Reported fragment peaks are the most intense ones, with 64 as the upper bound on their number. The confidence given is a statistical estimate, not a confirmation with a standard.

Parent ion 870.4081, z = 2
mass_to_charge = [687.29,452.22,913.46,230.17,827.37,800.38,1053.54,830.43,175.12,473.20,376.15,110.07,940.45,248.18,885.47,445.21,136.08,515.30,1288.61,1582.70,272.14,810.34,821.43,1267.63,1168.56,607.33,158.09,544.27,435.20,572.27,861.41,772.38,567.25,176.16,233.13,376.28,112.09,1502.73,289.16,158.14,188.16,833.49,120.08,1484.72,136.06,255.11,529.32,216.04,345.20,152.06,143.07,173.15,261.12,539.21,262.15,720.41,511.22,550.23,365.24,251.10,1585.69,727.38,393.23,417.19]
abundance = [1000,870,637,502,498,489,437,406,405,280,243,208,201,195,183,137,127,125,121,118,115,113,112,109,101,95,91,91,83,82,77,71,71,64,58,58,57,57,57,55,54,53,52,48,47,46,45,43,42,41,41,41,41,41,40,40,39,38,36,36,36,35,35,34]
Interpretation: [+229.1629]-Y[+79.9663]VDILPYDYNR (highly likely, 90%)
Modified residues: a TMT 6/10/11-plex tag on the N-terminus and phosphorylation on Y1
Chemical formula: C75[13C]4H116N16[15N]O25P
Theoretical neutral mass: 1738.8170 Da
Share of listed intensity explained: 77%
Bond coverage: 9 of 10
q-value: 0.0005
Protein's organism: Homo sapiens
Observed mass: 1738.802 Da
Residues whose order the peaks leave open: P6-Y7
Matched peaks: 112.09: immonium R-17, 136.08: immonium Y, 158.09: y1-17, 175.12: y1, 216.04: immonium Y(ph), 230.17: cleaved tag, 233.13: int. PY-28, 261.12: int. PY, 272.14: y2-17, 289.16: y2, 376.15: int. PYD, 435.20: y3-17, 445.21: a1, 452.22: y3, 473.20: b1, 539.21: int. PYDY, 544.27: a2, 550.23: y4-17, 567.25: y4, 572.27: b2, 687.29: b3, 772.38: a4, 800.38: b4, 810.34: y6-17, 821.43: parent-98^2+, 827.37: y6, 861.41: parent-18^2+, 885.47: a5, 913.46: b5, 940.45: y7, 1053.54: y8, 1168.56: y9, 1267.63: y10, 1288.61: b8

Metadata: The sample is from Homo sapiens. Enzyme used for proteolysis: trypsin. Precursor fragmentation: HCD.